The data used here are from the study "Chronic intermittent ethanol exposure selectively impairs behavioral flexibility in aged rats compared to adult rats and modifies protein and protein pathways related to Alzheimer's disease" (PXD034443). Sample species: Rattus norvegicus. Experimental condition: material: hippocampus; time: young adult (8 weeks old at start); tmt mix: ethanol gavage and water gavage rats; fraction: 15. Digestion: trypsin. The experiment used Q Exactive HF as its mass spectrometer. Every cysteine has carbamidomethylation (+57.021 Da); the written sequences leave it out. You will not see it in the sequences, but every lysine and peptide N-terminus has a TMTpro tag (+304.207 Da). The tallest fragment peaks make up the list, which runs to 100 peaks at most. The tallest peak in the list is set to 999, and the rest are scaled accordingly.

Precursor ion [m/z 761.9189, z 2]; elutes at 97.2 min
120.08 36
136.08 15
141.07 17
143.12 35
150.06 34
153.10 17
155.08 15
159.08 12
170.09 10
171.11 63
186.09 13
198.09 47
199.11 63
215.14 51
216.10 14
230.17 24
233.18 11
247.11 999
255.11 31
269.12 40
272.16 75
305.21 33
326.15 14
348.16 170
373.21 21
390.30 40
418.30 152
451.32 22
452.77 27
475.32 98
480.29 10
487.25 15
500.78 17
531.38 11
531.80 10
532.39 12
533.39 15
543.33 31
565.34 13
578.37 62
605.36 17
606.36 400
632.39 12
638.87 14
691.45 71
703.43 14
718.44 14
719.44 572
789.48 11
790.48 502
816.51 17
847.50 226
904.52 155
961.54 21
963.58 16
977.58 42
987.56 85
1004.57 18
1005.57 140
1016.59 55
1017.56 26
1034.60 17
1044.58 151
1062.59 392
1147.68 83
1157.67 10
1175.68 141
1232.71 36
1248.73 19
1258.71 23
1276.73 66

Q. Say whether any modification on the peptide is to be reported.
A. No, nothing to report.

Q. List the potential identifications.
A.
  LGMIAGGTGITPM | confident

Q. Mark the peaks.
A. 247.11 y2 | 719.44 b4 | 790.48 b5 | 606.36 b3 | 1062.59 b9 | 847.50 b6 | 348.16 y3 | 904.52 b7 | 418.30 b1 | 1044.58 b9-H2O | 1175.68 b10 | 1005.57 b8 | 475.32 b2 | 987.56 b8-H2O | 1147.68 a10 | 272.16 internal TGI | 691.45 a4 | 1276.73 b11 | 171.11 internal GI | 199.11 internal TP | 578.37 a3 | 215.14 internal IT | 198.09 internal GGT-H2O | 977.58 a8 | 390.30 a1 | 143.12 internal GI-CO | 150.06 y1 | 305.21 whole tag | 1258.71 b11-H2O | 373.21 internal TGIT | 1248.73 a11 | 141.07 internal GT-H2O | 1034.60 a9 | 216.10 internal GGT | 186.09 internal AGG | 159.08 internal GT | 1157.67 b10-H2O

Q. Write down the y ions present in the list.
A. y1, y2 and y3.

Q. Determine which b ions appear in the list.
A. b1, b2, b3, b4, b5, b6, b7, b8, b9, b10 and b11.